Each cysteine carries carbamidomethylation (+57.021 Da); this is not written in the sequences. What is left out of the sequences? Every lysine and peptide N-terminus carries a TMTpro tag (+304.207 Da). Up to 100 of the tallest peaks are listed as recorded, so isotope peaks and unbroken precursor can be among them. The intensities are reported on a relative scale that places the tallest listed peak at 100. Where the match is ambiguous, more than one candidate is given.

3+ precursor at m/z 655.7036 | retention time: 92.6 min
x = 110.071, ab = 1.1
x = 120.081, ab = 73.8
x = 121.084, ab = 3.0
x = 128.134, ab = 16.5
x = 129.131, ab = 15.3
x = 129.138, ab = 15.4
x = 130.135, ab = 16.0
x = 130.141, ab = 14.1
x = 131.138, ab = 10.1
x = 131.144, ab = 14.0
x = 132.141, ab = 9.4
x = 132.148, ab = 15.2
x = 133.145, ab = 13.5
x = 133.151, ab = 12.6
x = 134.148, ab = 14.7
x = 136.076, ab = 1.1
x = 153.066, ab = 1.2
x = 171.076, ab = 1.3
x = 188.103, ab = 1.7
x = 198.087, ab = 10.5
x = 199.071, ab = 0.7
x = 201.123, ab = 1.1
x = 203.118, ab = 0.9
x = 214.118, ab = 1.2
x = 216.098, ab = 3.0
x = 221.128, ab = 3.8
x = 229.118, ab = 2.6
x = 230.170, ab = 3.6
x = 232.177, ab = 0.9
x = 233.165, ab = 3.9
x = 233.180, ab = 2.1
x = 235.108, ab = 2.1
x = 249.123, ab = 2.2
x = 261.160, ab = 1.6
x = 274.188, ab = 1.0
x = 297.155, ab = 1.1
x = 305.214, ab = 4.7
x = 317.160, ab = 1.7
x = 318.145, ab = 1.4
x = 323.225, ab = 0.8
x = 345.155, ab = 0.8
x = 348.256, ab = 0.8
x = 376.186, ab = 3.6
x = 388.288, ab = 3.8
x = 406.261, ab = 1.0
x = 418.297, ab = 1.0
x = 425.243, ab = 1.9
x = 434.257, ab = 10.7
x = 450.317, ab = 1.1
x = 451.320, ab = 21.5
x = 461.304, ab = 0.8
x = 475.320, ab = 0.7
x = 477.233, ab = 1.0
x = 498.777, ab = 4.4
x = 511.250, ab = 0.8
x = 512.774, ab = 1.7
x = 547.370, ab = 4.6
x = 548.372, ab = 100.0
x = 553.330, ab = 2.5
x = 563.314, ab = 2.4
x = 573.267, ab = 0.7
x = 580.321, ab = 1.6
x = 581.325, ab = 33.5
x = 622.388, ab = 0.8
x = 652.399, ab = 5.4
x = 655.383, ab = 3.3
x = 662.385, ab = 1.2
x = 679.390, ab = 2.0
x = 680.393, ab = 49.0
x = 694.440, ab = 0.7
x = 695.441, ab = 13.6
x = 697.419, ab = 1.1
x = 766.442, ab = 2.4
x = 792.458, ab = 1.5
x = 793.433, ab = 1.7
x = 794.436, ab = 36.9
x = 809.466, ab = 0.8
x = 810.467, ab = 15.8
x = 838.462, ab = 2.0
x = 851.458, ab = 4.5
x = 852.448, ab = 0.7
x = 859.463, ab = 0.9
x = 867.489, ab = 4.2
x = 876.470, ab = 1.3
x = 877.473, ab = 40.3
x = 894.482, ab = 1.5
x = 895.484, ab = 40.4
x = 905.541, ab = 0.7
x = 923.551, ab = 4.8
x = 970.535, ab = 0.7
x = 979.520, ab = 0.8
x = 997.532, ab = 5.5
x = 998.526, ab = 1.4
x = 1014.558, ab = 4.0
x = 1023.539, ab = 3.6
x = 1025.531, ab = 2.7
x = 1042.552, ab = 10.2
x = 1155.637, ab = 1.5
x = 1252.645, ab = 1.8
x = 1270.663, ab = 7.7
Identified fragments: 120.08: imm. F, 121.08: imm. F iso1, 128.13: reporter ion, 129.13: reporter ion, 129.14: reporter ion, 130.14: reporter ion, 130.14: reporter ion, 131.14: reporter ion, 131.14: reporter ion, 132.14: reporter ion, 132.15: reporter ion, 133.15: reporter ion, 133.15: reporter ion, 134.15: reporter ion, 188.10: int NT-CO, 198.09: int NT-H2O, 201.12: int ID-CO, 214.12: int VN, 216.10: int NT, 221.13: int TF-CO, 229.12: int ID, 233.17: int FI-CO, 249.12: int TF, 261.16: int FI, 305.21: tag ion, 376.19: int FID, 406.26: a1, 434.26: b1, 451.32: y1, 477.23: int TFID, 548.37: y2, 553.33: a2, 563.31: b2-H2O, 581.33: b2, 652.40: a3, 662.39: b3-H2O, 680.39: b3, 695.44: y3, 766.44: a4, 792.46: y4-H2O, 793.43: y4-NH3, 794.44: b4, 810.47: y4, 867.49: a5, 877.47: b5-H2O, 895.48: b5, 905.54: y5-H2O, 923.55: y5, 1014.56: a6, 1025.53: b6-NH3, 1042.55: b6, 1155.64: b7, 1252.65: b8-H2O, 1270.66: b8
Proposed peptide: EFVNTFIDFPK (firm)
Calculated mass: 1964.0904 Da
Explained intensity: 90%
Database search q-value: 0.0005
Observed mass: 1964.089 Da

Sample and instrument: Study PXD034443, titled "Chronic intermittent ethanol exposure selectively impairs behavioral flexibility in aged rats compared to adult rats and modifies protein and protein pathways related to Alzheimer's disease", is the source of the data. The sample under study is from Rattus norvegicus. Conditions of this sample: material: hippocampus; time: aged (70 weeks old at start); tmt mix: ethanol gavage and water gavage rats; fraction: 10. The proteins were cleaved with trypsin. The mass spectrometer was Q Exactive HF.